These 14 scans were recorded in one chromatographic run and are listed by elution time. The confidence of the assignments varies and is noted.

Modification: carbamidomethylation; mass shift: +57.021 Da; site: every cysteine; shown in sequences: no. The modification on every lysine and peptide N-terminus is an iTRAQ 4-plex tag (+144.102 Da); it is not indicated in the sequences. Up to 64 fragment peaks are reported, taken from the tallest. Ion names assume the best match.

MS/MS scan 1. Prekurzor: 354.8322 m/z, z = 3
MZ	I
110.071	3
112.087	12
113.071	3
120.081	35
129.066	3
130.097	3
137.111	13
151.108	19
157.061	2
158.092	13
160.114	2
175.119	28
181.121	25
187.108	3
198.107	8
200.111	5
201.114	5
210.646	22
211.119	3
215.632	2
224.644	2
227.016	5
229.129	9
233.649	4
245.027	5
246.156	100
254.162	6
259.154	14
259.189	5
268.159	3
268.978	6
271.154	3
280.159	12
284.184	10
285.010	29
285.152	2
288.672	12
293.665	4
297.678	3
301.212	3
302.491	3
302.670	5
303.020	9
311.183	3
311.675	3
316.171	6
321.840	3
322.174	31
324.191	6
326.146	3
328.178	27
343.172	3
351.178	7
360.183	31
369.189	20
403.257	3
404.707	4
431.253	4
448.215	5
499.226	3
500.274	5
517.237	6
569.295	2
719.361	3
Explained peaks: {"112.087": "Imm-R-NH3", "120.081": "Imm-F", "151.108": "b1++", "158.092": "y1-NH3", "175.119": "y1", "224.644": "b2++", "229.129": "y2-NH3", "246.156": "y2", "259.154": "b3-H3PO4++", "301.212": "b1", "302.670": "b4-H3PO4++", "322.174": "precursor-H3PO4+++", "343.172": "y3-H2O", "360.183": "b5-H3PO4++", "431.253": "b2-NH3", "448.215": "y4", "517.237": "y5-H3PO4", "719.361": "b5-H3PO4"}
Leading candidate: RFS(ph)SDAR 98%
Modifications: phosphorylation on S3; Formula: C38[13C]3H68N14[15N]O16P; Precursor mass error: -2.8 ppm; Bonds covered: 5 of 6; Source protein: Breast cancer anti-estrogen resistance protein 3 homolog (Bcar3, Q9QZK2); Order not shown by the fragments: S4-D5

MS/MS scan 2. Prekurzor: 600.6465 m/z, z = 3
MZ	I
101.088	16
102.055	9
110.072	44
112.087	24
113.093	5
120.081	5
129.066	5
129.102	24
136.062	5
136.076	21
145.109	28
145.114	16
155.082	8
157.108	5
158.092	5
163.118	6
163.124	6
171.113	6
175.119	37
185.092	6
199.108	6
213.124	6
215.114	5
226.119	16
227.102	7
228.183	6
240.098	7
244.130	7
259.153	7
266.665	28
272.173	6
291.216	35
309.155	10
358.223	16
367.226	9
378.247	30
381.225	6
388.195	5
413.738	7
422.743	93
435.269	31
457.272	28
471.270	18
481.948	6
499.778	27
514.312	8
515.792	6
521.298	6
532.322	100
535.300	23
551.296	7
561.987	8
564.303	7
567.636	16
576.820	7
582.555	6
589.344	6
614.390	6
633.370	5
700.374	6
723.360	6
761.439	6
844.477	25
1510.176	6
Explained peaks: {"102.055": "Imm-E", "129.066": "int GA", "145.109": "whole tag", "155.082": "int PG", "171.113": "int TP-CO", "199.108": "int TP", "226.119": "int PGA", "266.665": "y4++", "291.216": "y1", "378.247": "y2", "381.225": "b5++", "422.743": "b6-H3PO4++", "435.269": "y3", "471.270": "b7-H3PO4++", "499.778": "b8-H3PO4++", "514.312": "y4-H2O", "532.322": "y4", "535.300": "b9-H3PO4++", "614.390": "b4-H2O", "633.370": "y5", "761.439": "b5", "844.477": "b6-H3PO4"}
Leading candidate: AKGSET(ph)PGATPGSK 50% / AKGS(ph)ETPGATPGSK 45%
Source protein: Splicing factor 3B subunit 1 (Sf3b1, Q99NB9)

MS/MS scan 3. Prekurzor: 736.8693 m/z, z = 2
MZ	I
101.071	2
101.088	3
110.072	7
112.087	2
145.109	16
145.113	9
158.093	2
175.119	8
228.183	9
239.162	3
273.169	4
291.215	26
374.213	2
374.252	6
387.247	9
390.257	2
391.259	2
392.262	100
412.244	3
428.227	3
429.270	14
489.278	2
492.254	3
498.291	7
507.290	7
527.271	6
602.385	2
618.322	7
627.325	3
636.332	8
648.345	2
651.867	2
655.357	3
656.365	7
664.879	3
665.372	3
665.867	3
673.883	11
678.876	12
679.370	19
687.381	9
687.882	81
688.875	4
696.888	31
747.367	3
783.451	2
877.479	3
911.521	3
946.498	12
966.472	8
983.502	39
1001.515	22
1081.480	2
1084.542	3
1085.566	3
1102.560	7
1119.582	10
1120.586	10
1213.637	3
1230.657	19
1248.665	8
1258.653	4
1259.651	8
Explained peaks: {"101.071": "Imm-Q", "112.087": "Imm-R-NH3", "145.109": "whole tag", "273.169": "b1", "291.215": "y1", "374.252": "y2-H2O", "392.262": "y2", "412.244": "b2-NH3", "429.270": "b2", "489.278": "y3-H2O", "492.254": "b7-H3PO4++", "498.291": "b3-H3PO4", "507.290": "y3", "618.322": "y4-H2O", "636.332": "y4", "687.882": "precursor-H3PO4++", "747.367": "y5-NH3", "877.479": "y6", "946.498": "y7-H3PO4", "983.502": "b7-H3PO4", "1081.480": "b7", "1084.542": "b8-H3PO4"}
Leading candidate: QRS(ph)IQEDTK 99%
Modifications: phosphorylation on S3; Formula: C52[13C]6H102N17[15N]2O23P; Precursor mass error: -2.4 ppm; Bonds covered: 7 of 8; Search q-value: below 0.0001; Source protein: EH domain-binding protein 1 (Ehbp1, Q69ZW3); Order not shown by the fragments: I4-Q5

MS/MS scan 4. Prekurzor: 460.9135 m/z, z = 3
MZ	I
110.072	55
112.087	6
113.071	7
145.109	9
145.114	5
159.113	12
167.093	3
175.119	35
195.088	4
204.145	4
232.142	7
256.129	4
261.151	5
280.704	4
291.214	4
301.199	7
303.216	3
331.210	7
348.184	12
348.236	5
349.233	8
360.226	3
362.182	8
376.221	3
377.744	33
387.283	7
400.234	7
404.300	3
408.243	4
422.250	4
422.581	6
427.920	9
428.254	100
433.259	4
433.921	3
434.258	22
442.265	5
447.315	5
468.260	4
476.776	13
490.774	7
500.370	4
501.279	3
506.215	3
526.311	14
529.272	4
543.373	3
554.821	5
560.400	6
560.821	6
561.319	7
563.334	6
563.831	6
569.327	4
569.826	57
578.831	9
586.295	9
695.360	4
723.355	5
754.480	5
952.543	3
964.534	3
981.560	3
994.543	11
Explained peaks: {"110.072": "Imm-H", "112.087": "Imm-R-NH3", "145.109": "whole tag", "167.093": "int GH-CO", "175.119": "y1", "195.088": "int GH", "204.145": "a1", "232.142": "b1", "280.704": "y3++", "303.216": "a2", "331.210": "b2", "349.233": "y4++", "362.182": "b6-H3PO4++", "377.744": "y5++", "400.234": "b3-H3PO4", "428.254": "precursor-H3PO4+++", "433.259": "y6-H2O++", "442.265": "y6++", "447.315": "y2", "476.776": "y7-H3PO4++", "526.311": "y8-H3PO4++", "529.272": "b4-H3PO4", "543.373": "y3-NH3", "554.821": "b8-H3PO4++", "560.400": "y3", "586.295": "b5-H3PO4", "723.355": "b6-H3PO4", "754.480": "y5", "952.543": "y7-H3PO4"}
Leading candidate: SVS(ph)EGHLKR 99%
Modifications: phosphorylation on S3; Formula: C50[13C]6H98N17[15N]2O19P; Precursor mass error: +1.5 ppm; Bonds covered: 8 of 8; Source protein: Glial fibrillary acidic protein (Gfap, P03995); Order not shown by the fragments: none

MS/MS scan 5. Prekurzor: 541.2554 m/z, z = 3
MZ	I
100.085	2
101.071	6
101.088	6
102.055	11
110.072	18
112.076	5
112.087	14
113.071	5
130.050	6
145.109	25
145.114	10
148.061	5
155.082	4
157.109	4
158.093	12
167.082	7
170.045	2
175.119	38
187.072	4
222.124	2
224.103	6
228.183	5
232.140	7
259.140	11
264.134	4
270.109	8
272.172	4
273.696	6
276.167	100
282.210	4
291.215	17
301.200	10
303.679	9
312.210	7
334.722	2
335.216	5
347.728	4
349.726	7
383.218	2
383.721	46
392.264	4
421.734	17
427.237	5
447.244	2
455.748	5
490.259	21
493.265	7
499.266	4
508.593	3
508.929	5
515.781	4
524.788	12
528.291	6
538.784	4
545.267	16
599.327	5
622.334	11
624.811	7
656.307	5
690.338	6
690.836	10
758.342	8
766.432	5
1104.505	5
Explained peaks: {"112.087": "Imm-R-NH3", "145.109": "whole tag", "155.082": "int PG", "157.109": "y1-H2O", "158.093": "y1-NH3", "175.119": "y1", "259.140": "y2-NH3", "264.134": "y5-H2O++", "270.109": "int PGD", "276.167": "y2", "383.721": "b4++", "427.237": "b5++", "455.748": "b6++", "490.259": "b7-H3PO4++", "508.593": "precursor-H3PO4+++", "508.929": "precursor-H3PO4+++ isotope", "538.784": "b8-H3PO4++", "545.267": "y5", "624.811": "b10-H3PO4++", "758.342": "y8-H3PO4", "766.432": "b4"}
Leading candidate: FKSDSGS(ph)PGDTR 99%
Modifications: phosphorylation on S7; Formula: C59[13C]6H105N18[15N]2O26P; Precursor mass error: +3.4 ppm; Bonds covered: 6 of 11; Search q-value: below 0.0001; Source protein: Rho GTPase-activating protein 21 (Arhgap21, Q6DFV3); Order not shown by the fragments: F1-D4, P8-D10

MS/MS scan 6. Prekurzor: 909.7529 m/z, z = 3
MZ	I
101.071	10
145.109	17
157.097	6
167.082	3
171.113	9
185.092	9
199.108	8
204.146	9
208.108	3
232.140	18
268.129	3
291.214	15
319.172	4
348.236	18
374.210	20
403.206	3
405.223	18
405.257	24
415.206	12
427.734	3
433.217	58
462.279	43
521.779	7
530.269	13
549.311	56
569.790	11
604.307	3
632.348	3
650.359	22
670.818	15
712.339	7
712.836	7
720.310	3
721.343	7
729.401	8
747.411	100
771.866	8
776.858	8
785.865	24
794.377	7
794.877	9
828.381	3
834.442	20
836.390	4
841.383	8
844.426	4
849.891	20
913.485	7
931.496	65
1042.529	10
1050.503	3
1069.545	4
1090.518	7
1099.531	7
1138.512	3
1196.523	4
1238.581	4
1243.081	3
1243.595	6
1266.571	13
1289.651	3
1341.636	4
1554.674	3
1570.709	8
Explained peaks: {"101.071": "Imm-Q", "145.109": "whole tag", "157.097": "int PS-CO", "167.082": "int PS-H2O", "171.113": "int PT-CO", "185.092": "int PS", "199.108": "int PT", "204.146": "a1", "232.140": "b1", "291.214": "y1", "319.172": "b2", "348.236": "y2", "374.210": "y7++", "405.223": "a3", "405.257": "y3", "415.206": "b3-H2O", "427.734": "b7++", "433.217": "b3", "462.279": "y4", "530.269": "b4", "549.311": "y5", "569.790": "b10-H3PO4++", "632.348": "y6-H2O", "650.359": "y6", "670.818": "b12-H3PO4++", "721.343": "b13-H3PO4++", "729.401": "y7-H2O", "747.411": "y7", "785.865": "b14-H3PO4++", "834.442": "y8", "849.891": "b15-H3PO4++", "913.485": "y9-H2O", "931.496": "y9", "1042.529": "y10-NH3", "1050.503": "y20-H3PO4++", "1069.545": "b9", "1196.523": "y22-NH3++", "1289.651": "y12", "1570.709": "b14-H3PO4"}
Leading candidate: SSNPPARSQS(ph)SDTEQPSPTSGGGK 90% / SSNPPARS(ph)QSSDTEQPSPTSGGGK 5% / SSNPPARSQSS(ph)DTEQPSPTSGGGK 5%
Modifications: phosphorylation on S10; Formula: C101[13C]6H176N33[15N]2O46P; Precursor mass error: -0.7 ppm; Bonds covered: 16 of 23; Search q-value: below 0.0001; Source protein: Eukaryotic translation initiation factor 4B (Eif4b, Q8BGD9); Order not shown by the fragments: P5-R7, S8-Q9, S10-D12, T13-Q15

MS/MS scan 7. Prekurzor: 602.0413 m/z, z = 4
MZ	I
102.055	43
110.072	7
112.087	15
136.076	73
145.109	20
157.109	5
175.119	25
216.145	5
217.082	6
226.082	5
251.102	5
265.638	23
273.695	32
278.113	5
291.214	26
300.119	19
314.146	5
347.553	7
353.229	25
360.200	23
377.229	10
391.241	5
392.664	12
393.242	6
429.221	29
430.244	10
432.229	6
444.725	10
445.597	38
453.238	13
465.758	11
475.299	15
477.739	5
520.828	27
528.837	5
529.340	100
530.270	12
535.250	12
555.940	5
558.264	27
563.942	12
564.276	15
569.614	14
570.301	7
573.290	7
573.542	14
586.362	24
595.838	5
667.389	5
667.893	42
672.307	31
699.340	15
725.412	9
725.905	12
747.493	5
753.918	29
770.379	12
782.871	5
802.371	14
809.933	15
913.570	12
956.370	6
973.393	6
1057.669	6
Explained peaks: {"102.055": "Imm-E", "112.087": "Imm-R-NH3", "136.076": "Imm-Y", "145.109": "whole tag", "216.145": "b1", "278.113": "int YN", "291.214": "y1", "353.229": "y7+++", "360.200": "b3", "391.241": "y8+++", "429.221": "b4-H3PO4", "445.597": "y9+++", "475.299": "y3", "520.828": "y7-NH3++", "529.340": "y7++", "558.264": "b5-H3PO4", "586.362": "y8++", "667.893": "y9++", "672.307": "b6-H3PO4", "725.412": "y10++", "747.493": "y4", "753.918": "y11++", "809.933": "y12-NH3++", "973.393": "b9-H3PO4", "1057.669": "y7"}
Leading candidate: ASGS(ph)ENEGDYNPGRKPSK 95% / AS(ph)GSENEGDYNPGRKPSK 5%
Modifications: phosphorylation on S4; Formula: C89[13C]9H158N28[15N]3O37P; Precursor mass error: -1.0 ppm; Bonds covered: 10 of 17; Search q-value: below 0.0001; Source protein: DNA topoisomerase 2-beta (Top2b, Q64511); Order not shown by the fragments: S2-G3, S4-E7, P12-R14, P16-S17

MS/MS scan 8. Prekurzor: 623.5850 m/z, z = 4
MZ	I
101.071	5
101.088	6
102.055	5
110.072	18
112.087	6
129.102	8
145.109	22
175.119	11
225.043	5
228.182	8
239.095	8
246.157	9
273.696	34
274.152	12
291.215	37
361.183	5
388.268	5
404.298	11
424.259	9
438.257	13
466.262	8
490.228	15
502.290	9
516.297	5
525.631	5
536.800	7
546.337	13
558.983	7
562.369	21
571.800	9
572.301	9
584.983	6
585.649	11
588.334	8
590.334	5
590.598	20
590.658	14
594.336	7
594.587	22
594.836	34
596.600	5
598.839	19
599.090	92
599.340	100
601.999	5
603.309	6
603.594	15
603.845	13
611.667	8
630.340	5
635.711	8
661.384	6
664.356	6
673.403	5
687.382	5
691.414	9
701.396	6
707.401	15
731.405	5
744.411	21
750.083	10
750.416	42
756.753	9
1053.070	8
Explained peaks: {"101.071": "Imm-Q", "102.055": "Imm-E", "145.109": "whole tag", "246.157": "a1", "274.152": "b1", "291.215": "y1", "361.183": "b2", "404.298": "y2", "438.257": "b5++", "490.228": "b3", "502.290": "b6++", "536.800": "b7-H3PO4++", "546.337": "y7++", "562.369": "y4", "599.090": "precursor-H3PO4++++", "599.340": "precursor-H3PO4++++ isotope", "603.309": "b4", "630.340": "y12+++", "661.384": "y9++", "673.403": "y5-H2O", "691.414": "y5"}
Leading candidate: ESELKQS(ph)TEKQEGTLK 98%
Modifications: phosphorylation on S7; Formula: C92[13C]12H180N25[15N]4O38P; Precursor mass error: +1.7 ppm; Bonds covered: 12 of 15; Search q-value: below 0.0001; Source protein: A-kinase anchor protein 12 (Akap12, Q9WTQ5); Order not shown by the fragments: T8-E9, K10-Q11, G13-T14

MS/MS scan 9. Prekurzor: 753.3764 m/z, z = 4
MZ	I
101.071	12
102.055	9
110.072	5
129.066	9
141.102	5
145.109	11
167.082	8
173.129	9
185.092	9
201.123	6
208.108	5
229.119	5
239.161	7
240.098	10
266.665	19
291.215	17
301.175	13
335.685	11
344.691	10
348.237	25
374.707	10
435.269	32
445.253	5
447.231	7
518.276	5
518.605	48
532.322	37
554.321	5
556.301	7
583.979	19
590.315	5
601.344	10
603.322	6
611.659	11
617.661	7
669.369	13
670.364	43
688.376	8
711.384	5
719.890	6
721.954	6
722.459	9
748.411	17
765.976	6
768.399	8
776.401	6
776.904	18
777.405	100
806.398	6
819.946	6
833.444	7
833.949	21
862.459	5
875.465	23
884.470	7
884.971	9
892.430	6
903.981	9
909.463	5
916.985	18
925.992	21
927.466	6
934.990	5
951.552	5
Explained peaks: {"101.071": "Imm-Q", "102.055": "Imm-E", "145.109": "whole tag", "167.082": "int PS-H2O", "173.129": "int TV-CO", "185.092": "int PS", "201.123": "int TV", "229.119": "int DI", "266.665": "y4++", "291.215": "y1", "301.175": "y5-H3PO4++", "344.691": "y6-H3PO4++", "348.237": "y2", "374.707": "b4++", "435.269": "y3", "518.605": "b10+++", "532.322": "y4", "554.321": "b6++", "556.301": "b11+++", "601.344": "y5-H3PO4", "669.369": "b8++", "688.376": "y6-H3PO4", "711.384": "b9-NH3++", "719.890": "b9++", "748.411": "b4", "768.399": "b10-H2O++", "777.405": "b10++", "833.949": "b11++", "875.465": "b12-H2O++", "884.470": "b12++", "884.971": "b12++ isotope", "925.992": "b13-H2O++", "934.990": "b13++"}
Leading candidate: SKEDSKTETDITTVEQSS(ph)PSGK 98%
Modifications: phosphorylation on S18; Formula: C111[13C]12H209N30[15N]4O50P; Precursor mass error: -3.8 ppm; Bonds covered: 12 of 21; Source protein: Biorientation of chromosomes in cell division protein 1-like 1 (Bod1l, E9Q6J5); Order not shown by the fragments: S1-D4, S5-K6, T7-E8, V14-S18

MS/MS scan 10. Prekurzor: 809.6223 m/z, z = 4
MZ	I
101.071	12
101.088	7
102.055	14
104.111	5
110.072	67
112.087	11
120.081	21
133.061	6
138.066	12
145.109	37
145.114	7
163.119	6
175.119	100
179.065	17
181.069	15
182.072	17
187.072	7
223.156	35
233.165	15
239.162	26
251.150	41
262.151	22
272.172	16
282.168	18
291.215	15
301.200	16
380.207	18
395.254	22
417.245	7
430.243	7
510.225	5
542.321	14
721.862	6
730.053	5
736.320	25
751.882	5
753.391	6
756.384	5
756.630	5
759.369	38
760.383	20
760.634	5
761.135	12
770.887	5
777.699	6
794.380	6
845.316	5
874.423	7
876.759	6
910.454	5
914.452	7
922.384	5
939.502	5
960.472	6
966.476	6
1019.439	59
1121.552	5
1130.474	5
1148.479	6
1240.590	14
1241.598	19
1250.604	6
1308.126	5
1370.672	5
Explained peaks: {"102.055": "Imm-E", "110.072": "Imm-H", "112.087": "Imm-R-NH3", "120.081": "Imm-F", "145.109": "whole tag", "175.119": "y1", "187.072": "int GE", "282.168": "b1", "395.254": "b2", "510.225": "y11++", "542.321": "b3", "736.320": "y8", "759.369": "y14++", "922.384": "y10", "1019.439": "y11", "1130.474": "y12-H2O", "1148.479": "y12"}
Leading candidate: HLFS(ph)STENLAARS(ph)PKEPGEGGGTSSDR 40% / HLFSS(ph)TENLAARS(ph)PKEPGEGGGTSSDR 25% / HLFSST(ph)ENLAARS(ph)PKEPGEGGGTSSDR 10%

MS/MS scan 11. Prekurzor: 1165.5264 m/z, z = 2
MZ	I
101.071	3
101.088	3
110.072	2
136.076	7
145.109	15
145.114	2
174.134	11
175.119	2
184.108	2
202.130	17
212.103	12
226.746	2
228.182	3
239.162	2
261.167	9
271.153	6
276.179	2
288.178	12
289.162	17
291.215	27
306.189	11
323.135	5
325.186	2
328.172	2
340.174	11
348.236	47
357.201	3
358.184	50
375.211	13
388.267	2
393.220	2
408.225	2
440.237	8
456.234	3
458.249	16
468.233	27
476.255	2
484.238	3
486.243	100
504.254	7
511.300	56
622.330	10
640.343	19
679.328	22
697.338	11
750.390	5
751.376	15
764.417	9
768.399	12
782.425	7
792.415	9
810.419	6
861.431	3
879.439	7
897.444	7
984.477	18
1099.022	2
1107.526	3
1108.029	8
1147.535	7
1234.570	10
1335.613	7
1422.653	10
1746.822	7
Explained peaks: {"101.071": "Imm-Q", "136.076": "Imm-Y", "145.109": "whole tag", "174.134": "a1", "184.108": "int PN-CO", "202.130": "b1", "212.103": "int PN", "261.167": "a2", "271.153": "b2-H2O", "289.162": "b2", "291.215": "y1", "325.186": "int PNL", "348.236": "y2", "358.184": "b3-H3PO4", "486.243": "b4-H3PO4", "511.300": "y3", "622.330": "y4-H2O", "640.343": "y4", "697.338": "b6-H3PO4", "750.390": "y5-H2O", "751.376": "y5-NH3", "768.399": "y5", "810.419": "b7-H3PO4", "879.439": "y6-H2O", "897.444": "y6", "984.477": "y7", "1147.535": "y8", "1234.570": "y9", "1335.613": "y10", "1422.653": "y11", "1746.822": "y14"}
Leading candidate: GSS(ph)QPNLSTSYSEQEYGK 95%
Modifications: phosphorylation on S3; Formula: C90[13C]6H149N24[15N]2O39P; Precursor mass error: +1.2 ppm; Bonds covered: 14 of 17; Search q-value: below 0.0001; Source protein: Epsin-2 (Epn2, Q8CHU3); Order not shown by the fragments: S3-Q4, P5-L7

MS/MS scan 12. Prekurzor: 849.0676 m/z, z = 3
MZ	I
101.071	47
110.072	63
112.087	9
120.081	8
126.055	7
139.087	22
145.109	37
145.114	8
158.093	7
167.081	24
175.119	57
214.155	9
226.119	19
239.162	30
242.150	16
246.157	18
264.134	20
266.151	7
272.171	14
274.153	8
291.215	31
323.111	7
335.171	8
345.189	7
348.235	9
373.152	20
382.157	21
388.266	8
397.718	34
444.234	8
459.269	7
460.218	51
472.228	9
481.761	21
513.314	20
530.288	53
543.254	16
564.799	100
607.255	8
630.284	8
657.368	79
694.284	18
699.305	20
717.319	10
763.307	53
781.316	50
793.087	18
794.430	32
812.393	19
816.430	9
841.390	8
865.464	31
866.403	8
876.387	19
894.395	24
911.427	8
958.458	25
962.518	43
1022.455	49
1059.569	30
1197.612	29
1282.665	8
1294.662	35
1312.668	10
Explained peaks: {"101.071": "Imm-Q", "110.072": "Imm-H", "112.087": "Imm-R-NH3", "145.109": "whole tag", "158.093": "y1-NH3", "175.119": "y1", "214.155": "int IQ-CO", "226.119": "int PQ", "242.150": "int IQ", "246.157": "a1", "266.151": "int PPA", "274.153": "b1", "345.189": "b2", "397.718": "y7++", "460.218": "b3", "481.761": "y9++", "513.314": "y4", "530.288": "y10++", "543.254": "b4-CH4SO", "564.799": "y11-H3PO4++", "607.255": "b4", "630.284": "b5-CH4SO", "657.368": "y6", "694.284": "b5", "717.319": "b6-CH4SO", "763.307": "b6-H2O", "781.316": "b6", "794.430": "y7", "865.464": "y8", "866.403": "a7", "876.387": "b7-H2O", "894.395": "b7", "958.458": "b8-CH4SO", "962.518": "y9", "1022.455": "b8", "1059.569": "y10", "1312.668": "y13-H3PO4"}
Leading candidate: EADM(ox)SSIQIPSS(ph)PPAHGSPQLR 95% / EADM(ox)SSIQIPS(ph)SPPAHGSPQLR 5%
Modifications: oxidation on M4 and phosphorylation on S12; Formula: C101[13C]3H170N30[15N]O39PS; Precursor mass error: +0.3 ppm; Bonds covered: 15 of 21; Source protein: Serine/threonine-protein phosphatase 6 regulatory subunit 1 (Ppp6r1, Q7TSI3); Order not shown by the fragments: I9-S12, G17-S18, P19-L21

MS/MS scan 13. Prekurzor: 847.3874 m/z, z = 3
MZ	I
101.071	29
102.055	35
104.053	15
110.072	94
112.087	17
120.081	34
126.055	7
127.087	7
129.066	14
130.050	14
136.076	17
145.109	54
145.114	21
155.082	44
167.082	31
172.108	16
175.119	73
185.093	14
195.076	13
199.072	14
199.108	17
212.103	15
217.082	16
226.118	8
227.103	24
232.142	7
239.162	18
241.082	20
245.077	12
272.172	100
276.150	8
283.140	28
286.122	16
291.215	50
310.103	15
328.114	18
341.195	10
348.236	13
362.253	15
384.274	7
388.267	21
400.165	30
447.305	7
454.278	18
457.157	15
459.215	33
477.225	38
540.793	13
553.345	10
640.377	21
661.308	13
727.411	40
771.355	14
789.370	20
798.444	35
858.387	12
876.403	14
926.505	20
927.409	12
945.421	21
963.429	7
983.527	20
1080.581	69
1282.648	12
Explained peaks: {"101.071": "Imm-Q", "104.053": "Imm-M", "112.087": "Imm-R-NH3", "127.087": "int PG-CO", "145.109": "whole tag", "155.082": "int PG", "167.082": "int SP-H2O", "175.119": "y1", "185.093": "int SP", "212.103": "int NP", "272.172": "y2", "276.150": "b1", "283.140": "int PGQ", "286.122": "int PGM", "341.195": "y3-H3PO4", "400.165": "int PGMN", "454.278": "y4-H3PO4", "459.215": "b3-H2O", "477.225": "b3", "540.793": "y11-H3PO4++", "553.345": "y5-H3PO4", "640.377": "y6-H3PO4", "661.308": "b5", "727.411": "y7-H3PO4", "771.355": "b6-H2O", "789.370": "b6", "798.444": "y8-H3PO4", "858.387": "b7-H2O", "876.403": "b7", "926.505": "y9-H3PO4", "945.421": "b8-H2O", "963.429": "b8", "983.527": "y10-H3PO4", "1080.581": "y11-H3PO4"}
Leading candidate: MNSPSQSSPGMNPGQASSVLS(ph)PR 99%
Modifications: phosphorylation on S21; Formula: C97[13C]3H167N31[15N]O39PS2; Precursor mass error: +3.4 ppm; Bonds covered: 8 of 22; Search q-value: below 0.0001; Source protein: Nuclear receptor coactivator 2 (Ncoa2, Q61026); Order not shown by the fragments: N2-S3, P4-S5, P9-S21

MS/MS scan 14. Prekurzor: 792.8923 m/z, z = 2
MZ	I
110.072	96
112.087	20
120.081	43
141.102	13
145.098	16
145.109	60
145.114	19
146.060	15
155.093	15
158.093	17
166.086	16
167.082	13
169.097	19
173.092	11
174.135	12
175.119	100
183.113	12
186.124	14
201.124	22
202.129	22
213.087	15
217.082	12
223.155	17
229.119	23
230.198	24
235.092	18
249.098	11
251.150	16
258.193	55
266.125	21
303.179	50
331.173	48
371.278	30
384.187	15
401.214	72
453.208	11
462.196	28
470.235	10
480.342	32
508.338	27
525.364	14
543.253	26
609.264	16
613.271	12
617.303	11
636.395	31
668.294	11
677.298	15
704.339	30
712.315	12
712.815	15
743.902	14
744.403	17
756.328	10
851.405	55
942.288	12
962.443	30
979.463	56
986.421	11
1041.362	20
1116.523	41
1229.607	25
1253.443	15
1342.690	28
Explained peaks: {"110.072": "Imm-H", "112.087": "Imm-R-NH3", "120.081": "Imm-F", "145.109": "whole tag", "158.093": "y1-NH3", "175.119": "y1", "223.155": "int LH-CO", "230.198": "a1", "251.150": "int LH", "258.193": "b1", "266.125": "int HQ", "371.278": "b2", "384.187": "y3-NH3", "401.214": "y3", "470.235": "y4-H3PO4", "480.342": "a3", "508.338": "b3", "617.303": "y5-H3PO4", "636.395": "b4", "704.339": "y6-H3PO4", "743.902": "precursor-H3PO4++", "744.403": "precursor-H3PO4++ isotope", "851.405": "y7-H3PO4", "979.463": "y8-H3PO4", "1116.523": "y9-H3PO4", "1229.607": "y10-H3PO4"}
Leading candidate: LLHQFSFS(ph)PER 98%
Modifications: phosphorylation on S8; Formula: C67[13C]3H106N18[15N]O21P; Precursor mass error: +5.1 ppm; Bonds covered: 6 of 10; Source protein: Anaphase-promoting complex subunit 2 (Anapc2, Q8BZQ7); Order not shown by the fragments: F5-S8, P9-E10

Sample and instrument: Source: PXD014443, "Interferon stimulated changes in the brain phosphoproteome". Sample organism: Mus musculus. Conditions of this sample: material: primary astrocytes; extract: singly phosphorylated peptides; fraction: 2. Cleavage enzyme: trypsin. The measurements were made on Q Exactive.